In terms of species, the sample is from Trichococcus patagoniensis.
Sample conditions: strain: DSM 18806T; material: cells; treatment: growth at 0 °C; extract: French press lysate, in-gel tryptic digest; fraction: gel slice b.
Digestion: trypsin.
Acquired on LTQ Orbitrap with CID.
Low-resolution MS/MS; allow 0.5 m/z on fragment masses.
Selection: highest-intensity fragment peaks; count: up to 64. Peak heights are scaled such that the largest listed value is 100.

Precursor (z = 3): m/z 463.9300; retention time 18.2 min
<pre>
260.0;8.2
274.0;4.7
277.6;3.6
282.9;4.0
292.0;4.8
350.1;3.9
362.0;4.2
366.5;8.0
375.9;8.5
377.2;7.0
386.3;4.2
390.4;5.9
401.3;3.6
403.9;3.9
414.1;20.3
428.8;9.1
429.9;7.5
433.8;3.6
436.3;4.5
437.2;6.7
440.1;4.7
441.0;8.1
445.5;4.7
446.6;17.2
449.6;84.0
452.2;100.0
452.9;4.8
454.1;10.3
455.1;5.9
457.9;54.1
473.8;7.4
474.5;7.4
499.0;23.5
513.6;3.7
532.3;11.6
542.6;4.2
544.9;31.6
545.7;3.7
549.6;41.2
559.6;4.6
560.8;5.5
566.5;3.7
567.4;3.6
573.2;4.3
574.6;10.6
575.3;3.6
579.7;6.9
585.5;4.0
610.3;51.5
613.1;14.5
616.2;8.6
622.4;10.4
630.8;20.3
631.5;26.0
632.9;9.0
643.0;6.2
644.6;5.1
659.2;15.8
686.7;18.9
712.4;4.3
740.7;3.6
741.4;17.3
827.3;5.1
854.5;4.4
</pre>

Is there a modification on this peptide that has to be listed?
No.

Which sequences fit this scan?
QYTVAPVIKNEK [0.99]

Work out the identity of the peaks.
y4²⁺ at 260.0, y7²⁺ at 414.1, y8-H2O²⁺ at 441.0, y8²⁺ at 449.6, precursor-H2O³⁺ at 457.9, y10²⁺ at 549.6, b11²⁺ or y11-H2O²⁺ at 622.4, y5 or y11²⁺ at 631.5, b7-H2O at 741.4

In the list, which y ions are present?
y4, y7, y8 and y10.

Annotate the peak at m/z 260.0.
Peak at m/z 260.0, assigned y4²⁺: the last 4 residues (KNEK), charge 2+.

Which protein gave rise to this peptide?
23S rRNA m(5)U-1939 methyltransferase (C8U37_10689, A0A2T5IMB5), residues 4 to 15.